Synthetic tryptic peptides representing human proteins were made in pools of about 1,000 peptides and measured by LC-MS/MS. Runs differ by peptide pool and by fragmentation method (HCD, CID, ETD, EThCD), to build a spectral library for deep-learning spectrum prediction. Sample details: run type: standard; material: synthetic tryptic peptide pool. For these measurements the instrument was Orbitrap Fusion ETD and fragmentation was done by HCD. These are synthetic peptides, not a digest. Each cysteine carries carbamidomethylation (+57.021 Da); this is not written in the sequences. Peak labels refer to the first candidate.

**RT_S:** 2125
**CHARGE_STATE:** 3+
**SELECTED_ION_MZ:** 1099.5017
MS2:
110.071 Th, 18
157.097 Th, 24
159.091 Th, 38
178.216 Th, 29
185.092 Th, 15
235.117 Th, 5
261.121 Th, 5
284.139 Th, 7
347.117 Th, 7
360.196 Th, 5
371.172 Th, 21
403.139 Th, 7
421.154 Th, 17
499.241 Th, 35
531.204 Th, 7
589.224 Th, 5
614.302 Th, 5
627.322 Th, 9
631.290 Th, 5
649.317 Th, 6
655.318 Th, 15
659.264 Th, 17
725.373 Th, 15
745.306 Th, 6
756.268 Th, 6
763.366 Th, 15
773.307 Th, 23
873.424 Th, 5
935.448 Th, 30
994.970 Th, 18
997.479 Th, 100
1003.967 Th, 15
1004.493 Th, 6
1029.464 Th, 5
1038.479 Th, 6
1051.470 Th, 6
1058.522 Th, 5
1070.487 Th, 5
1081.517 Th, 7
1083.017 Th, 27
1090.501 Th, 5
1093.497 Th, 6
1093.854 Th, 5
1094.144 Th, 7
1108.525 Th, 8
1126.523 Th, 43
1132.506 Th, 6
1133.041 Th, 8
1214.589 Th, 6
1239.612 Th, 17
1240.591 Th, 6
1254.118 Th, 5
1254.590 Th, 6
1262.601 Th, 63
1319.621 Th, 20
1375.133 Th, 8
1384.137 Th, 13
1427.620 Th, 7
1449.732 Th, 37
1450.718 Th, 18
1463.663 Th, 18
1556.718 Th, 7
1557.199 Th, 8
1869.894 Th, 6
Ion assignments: 360.196 -> y4 | 649.317 -> y7 +TST | 763.366 -> y8 +N | 997.479 -> y10 +PH | 499.241 -> y10 2+ | 1126.523 -> y11 +E | 1239.612 -> y12 +I | 1449.732 -> y14 +PL | 725.373 -> y14 2+ | 1869.894 -> y17 +PYC | 935.448 -> y17 2+ | 1003.967 -> y18 2+ +H | 1083.017 -> y20 2+ +SA | 1262.601 -> y23 2+ +PYV | 1319.621 -> y24 2+ +N | 1463.663 -> y26 2+ +CQ | 1556.718 -> y27 2+ +W | 1070.487 -> y28 3+ +P | 185.092 -> b2 +SP | 371.172 -> b3 +W | 531.204 -> b4 +C | 659.264 -> b5 +Q | 773.307 -> b6 +N | 1132.506 -> b9 +PYV | 1427.620 -> b12 +SAH | 1029.464 -> b17 2+ | 1375.133 -> b23 2+ | 1108.525 -> y11-H2O | 994.970 -> y18-H2O 2+ | 1254.118 -> y23-NH3 2+ | 756.268 -> b6-NH3 | 157.097 -> a2 | 745.306 -> a6 | 1093.497 -> prec-H2O 3+ | 1093.854 -> prec-NH3 3+ | 235.117 -> internal-HP | 261.121 -> internal-PY | 284.139 -> internal-PW | 347.117 -> internal-WC | 403.139 -> internal-CQN | 421.154 -> internal-PYC | 589.224 -> internal-WCQN | 631.290 -> internal-PYCPL | 655.318 -> internal-PYVSAH | 110.071 -> immonium H | 159.091 -> immonium W | 1450.718 -> y14 isotope | 1557.199 -> y27 2+ isotope
Peptide: SPWCQNPYVSAHPYCPLIEPHNTSTAGGR
Certainty: 99%
Modified residues: only the fixed ones; Formula: C144H210N42O44S2; Precursor mass error: -2.9 ppm; Bond coverage: 17 of 28; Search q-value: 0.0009; Neutral mass: 3295.483 Da; Stretches of unproven order: P7-V9, S10-A11, P13-C15, P16-L17, P20-H21, S24-T25, A26-R29